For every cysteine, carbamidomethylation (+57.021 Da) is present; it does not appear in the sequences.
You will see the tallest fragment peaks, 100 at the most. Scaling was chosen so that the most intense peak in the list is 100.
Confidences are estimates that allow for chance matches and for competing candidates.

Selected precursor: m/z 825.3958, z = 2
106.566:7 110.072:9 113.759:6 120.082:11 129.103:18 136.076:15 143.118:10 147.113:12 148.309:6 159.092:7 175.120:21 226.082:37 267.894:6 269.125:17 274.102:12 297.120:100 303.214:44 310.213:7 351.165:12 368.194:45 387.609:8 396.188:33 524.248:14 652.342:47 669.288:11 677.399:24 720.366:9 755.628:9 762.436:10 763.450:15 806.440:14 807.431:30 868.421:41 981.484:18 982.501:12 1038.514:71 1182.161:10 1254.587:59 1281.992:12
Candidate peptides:
1. (-17.03)-QNAVSEGLTDYADRK 99%
PTMs: cyclisation to pyroglutamate on the N-terminus
Theoretical neutral mass: 1648.7693 Da
Precursor mass error: +4.7 ppm
Explained intensity: 68%
Protein match: Aldehyde-alcohol dehydrogenase (adhE, A0A0B7H3C5)
Position in protein: 463-477
What each peak is: 147.113: y1; 303.214: y2; 652.342: y5; 868.421: y7; 981.484: y8; 1038.514: y9; 1254.587: y11; 226.082: b2; 297.120: b3; 396.188: b4; 669.288: b7; 129.103: y1-18; 269.125: a3; 368.194: a4; 274.102: int(SEG); 136.076: immonium Y

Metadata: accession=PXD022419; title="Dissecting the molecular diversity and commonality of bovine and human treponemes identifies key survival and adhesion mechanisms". The sample: material: cell pellet. Digestion protease: trypsin. The instrument was Q Exactive.